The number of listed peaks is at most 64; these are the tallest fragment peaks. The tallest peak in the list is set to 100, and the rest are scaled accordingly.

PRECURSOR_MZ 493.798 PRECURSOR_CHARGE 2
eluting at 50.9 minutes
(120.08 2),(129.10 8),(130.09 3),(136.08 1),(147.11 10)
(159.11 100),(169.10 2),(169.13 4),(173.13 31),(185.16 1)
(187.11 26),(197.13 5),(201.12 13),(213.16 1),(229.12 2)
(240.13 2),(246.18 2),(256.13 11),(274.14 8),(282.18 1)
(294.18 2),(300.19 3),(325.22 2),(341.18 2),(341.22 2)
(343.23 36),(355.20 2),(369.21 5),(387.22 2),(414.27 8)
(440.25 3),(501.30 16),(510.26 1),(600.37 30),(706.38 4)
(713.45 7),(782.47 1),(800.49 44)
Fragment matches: 147.11 = y1, 246.18 = y2, 343.23 = y3, 414.27 = y4, 501.30 = y5, 600.37 = y6, 713.45 = y7, 800.49 = y8, 187.11 = b2, 274.14 = b3, 387.22 = b4, 129.10 = y1-H2O, 130.09 = y1-NH3, 325.22 = y3-H2O, 782.47 = y8-H2O, 169.10 = b2-H2O, 256.13 = b3-H2O, 369.21 = b4-H2O, 159.11 = a2, 169.13 = int. PV-CO, 173.13 = int. SI-CO, 185.16 = int. IV-CO, 197.13 = int. PV, 201.12 = int. SI, 213.16 = int. IV, 282.18 = int. VSI-H2O, 300.19 = int. VSI, 355.20 = int. VSAP
Proposed peptides:
* SVSIVSAPVK [99%]
Modified residues: none
Chemical formula: C44H79N11O14
Monoisotopic mass: 985.5808 Da
Share of listed intensity explained: 95%
Cleavages seen: 8 of 9
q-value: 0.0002

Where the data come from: Sample origin: Marchantia polymorpha. Proteolysis was carried out with trypsin. MS2 spectra: HCD, acquired on Orbitrap Exploris 480.